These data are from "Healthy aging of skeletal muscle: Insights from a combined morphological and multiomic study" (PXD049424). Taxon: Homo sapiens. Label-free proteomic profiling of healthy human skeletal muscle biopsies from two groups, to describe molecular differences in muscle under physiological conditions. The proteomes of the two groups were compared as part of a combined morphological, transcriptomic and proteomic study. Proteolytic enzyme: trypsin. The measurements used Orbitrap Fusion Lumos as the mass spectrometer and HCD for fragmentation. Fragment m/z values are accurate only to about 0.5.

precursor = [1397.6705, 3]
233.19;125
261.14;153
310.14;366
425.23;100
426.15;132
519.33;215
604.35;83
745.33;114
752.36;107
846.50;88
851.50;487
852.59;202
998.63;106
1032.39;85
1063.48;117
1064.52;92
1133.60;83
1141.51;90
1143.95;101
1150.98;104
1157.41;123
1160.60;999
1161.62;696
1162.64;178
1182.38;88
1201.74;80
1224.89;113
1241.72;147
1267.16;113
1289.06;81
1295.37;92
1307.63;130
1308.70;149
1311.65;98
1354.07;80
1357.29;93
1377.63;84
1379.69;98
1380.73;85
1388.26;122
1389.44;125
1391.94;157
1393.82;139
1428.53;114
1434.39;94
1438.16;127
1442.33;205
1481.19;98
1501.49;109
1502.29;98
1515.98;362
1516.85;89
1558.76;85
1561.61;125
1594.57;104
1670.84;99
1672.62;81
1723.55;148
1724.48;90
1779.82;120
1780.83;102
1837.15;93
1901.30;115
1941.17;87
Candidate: FLEELLTTQCDRFSQEEIKNMWAAFPPDVGGNVDYK
Certainty: high, 90%
Alternative assignments: none
Chemical formula: C188H280N46O59S2 | Intensity explained: 52% | Backbone bonds with an ion: 13 of 35 | Measured neutral mass: 4189.990 Da | Order not fixed by the main ion series: F1-L2, T8-Q9, C10-A24, P27-D28, G30-V33, Y35-K36
Peak labels: [(310.14, "y_2"), (425.23, "y_3"), (752.36, "y_7"), (851.50, "y_8"), (1063.48, "y_10"), (1160.60, "y_11"), (1307.63, "y_12"), (1558.76, "y_27 2+"), (1837.15, "y_32 2+"), (1901.30, "y_33 2+"), (261.14, "b_2"), (519.33, "b_4"), (745.33, "b_6"), (846.50, "b_7"), (1515.98, "b_25 2+"), (1670.84, "b_28 2+"), (233.19, "a_2"), (604.35, "a_5"), (1391.94, "p-H2O 3+"), (852.59, "y_8 isotope"), (1064.52, "y_10 isotope"), (1161.62, "y_11 isotope")]